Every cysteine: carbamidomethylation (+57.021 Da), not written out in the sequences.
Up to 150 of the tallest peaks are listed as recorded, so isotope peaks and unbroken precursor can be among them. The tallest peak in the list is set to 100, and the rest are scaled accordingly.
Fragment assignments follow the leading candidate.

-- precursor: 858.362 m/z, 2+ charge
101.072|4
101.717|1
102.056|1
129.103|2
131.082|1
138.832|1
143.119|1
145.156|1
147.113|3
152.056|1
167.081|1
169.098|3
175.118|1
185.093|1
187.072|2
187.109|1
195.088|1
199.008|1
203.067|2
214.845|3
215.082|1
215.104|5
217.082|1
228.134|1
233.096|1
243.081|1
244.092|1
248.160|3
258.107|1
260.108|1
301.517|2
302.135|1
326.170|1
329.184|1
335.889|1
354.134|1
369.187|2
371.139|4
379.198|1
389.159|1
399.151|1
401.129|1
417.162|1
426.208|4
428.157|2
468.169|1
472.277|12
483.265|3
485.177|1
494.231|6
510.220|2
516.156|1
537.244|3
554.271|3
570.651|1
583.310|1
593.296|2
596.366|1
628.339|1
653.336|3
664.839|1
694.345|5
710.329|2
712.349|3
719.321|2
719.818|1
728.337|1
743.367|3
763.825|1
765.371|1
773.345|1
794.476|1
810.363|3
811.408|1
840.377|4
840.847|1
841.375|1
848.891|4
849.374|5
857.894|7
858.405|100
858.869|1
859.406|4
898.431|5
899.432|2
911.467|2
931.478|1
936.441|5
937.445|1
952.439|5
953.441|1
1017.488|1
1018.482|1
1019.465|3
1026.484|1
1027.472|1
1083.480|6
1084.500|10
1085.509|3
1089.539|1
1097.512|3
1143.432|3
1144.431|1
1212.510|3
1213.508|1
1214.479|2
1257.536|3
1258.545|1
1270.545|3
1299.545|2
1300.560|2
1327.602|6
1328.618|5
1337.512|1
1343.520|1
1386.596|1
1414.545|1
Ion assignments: y1 +K = 147.11 | y2 +T = 248.16 | y3 +M = 379.20 | y4 +D = 494.23 | y5 +V = 593.30 | y6 +T = 694.35 | y7 +A = 765.37 | y9 +GN = 936.44 | y10 +M[+15.9949] = 1083.48 | y11 +E = 1212.51 | y12 +S = 1299.55 | b2 +VD = 215.10 | b3 +S = 302.14 | b4 +D = 417.16 | b13 = 1337.51 | y1-H2O = 129.10 | b4-H2O = 399.15 | a2 = 187.11 | E immonium = 102.06 | y9 isotope = 937.45 | y11 isotope = 1213.51 | y12 isotope = 1300.56
Leading candidate: VDSDSEM[+15.9949]GNATVDMTK
Certainty: very strong, 99%
Calculated monoisotopic mass: 1714.7026 Da; Share of listed intensity explained: 16%; Bond coverage: 13 of 15; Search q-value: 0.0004; Protein: Hepatoma-derived growth factor-related protein 2 (HDGFRP2, A0A8V1A7X4); Taxon: Gallus gallus; Neutral mass: 1714.709 Da; Residues whose order the peaks leave open: V1-D2, G8-N9

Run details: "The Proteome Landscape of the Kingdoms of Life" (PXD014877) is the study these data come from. The sample: organism: Gallus gallus; fraction: high-pH fraction 7. Protease used: trypsin. MS/MS on Q Exactive, fragmentation by HCD.